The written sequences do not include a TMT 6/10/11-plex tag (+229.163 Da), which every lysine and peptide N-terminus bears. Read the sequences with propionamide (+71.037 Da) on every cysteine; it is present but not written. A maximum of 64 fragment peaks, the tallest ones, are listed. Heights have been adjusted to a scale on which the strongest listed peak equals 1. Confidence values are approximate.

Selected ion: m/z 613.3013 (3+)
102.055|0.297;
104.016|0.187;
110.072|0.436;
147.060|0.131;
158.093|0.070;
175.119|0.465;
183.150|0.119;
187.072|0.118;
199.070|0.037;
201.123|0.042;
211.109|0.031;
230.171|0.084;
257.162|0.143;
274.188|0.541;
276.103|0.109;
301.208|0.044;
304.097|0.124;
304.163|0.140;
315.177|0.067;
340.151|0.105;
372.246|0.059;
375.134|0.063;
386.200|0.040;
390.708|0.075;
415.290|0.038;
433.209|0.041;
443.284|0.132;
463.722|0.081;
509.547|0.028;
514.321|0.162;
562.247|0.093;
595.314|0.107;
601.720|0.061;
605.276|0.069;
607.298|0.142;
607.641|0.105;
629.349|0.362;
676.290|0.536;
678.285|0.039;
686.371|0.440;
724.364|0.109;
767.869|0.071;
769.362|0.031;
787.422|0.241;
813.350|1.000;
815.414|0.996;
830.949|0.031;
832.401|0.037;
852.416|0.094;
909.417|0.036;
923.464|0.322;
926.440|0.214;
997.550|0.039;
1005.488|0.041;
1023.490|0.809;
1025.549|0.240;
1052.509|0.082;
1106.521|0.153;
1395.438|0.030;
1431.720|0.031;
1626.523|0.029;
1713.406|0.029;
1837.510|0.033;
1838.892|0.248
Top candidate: AAAADGEPLHNEEER, 99%
Modifications: only the fixed ones | Formula: C73[13C]4H121N22[15N]O29 | Calculated mass: 1836.8805 Da | Precursor mass error: +0.8 ppm | Share of listed intensity explained: 69% | Cleavages seen: 14 of 14 | Protein's organism: Mus musculus | Observed mass: 1836.882 Da | Residues whose order the peaks leave open: none
Explained peaks:
| m/z | ion |
|---|---|
| 175.119 | y1 |
| 304.163 | y2 |
| 433.209 | y3 |
| 562.247 | y4 |
| 676.290 | y5 |
| 813.350 | y6 |
| 926.440 | y7 |
| 463.722 | y7²⁺ |
| 1023.490 | y8 |
| 605.276 | y10²⁺ |
| 301.208 | b1 |
| 372.246 | b2 |
| 443.284 | b3 |
| 514.321 | b4 |
| 629.349 | b5 |
| 686.371 | b6 |
| 815.414 | b7 |
| 1025.549 | b9 |
| 767.869 | b13²⁺ |
| 832.401 | b14²⁺ |
| 158.093 | y1-NH3 |
| 909.417 | y7-NH3 |
| 1005.488 | y8-H2O |
| 415.290 | a3 |
| 787.422 | a7 |
| 997.550 | a9 |
| 607.298 | p-H2O³⁺ |
| 187.072 | int AD |
| 102.055 | imm. E |
| 110.072 | imm. H |
| 230.171 | tag ion |

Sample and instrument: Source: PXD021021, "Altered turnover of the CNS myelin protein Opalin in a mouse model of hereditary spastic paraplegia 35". This one is from Mus musculus. Recorded for this sample: material: brain myelin; mixed conditions: wild type and FA2H knockout at 6, 13 and 17 months. Proteolysis was carried out with trypsin. Instrument of acquisition: LTQ Orbitrap Velos. These are deconvoluted peaks, so an ion of higher charge, the precursor included, can appear at its 1+ m/z.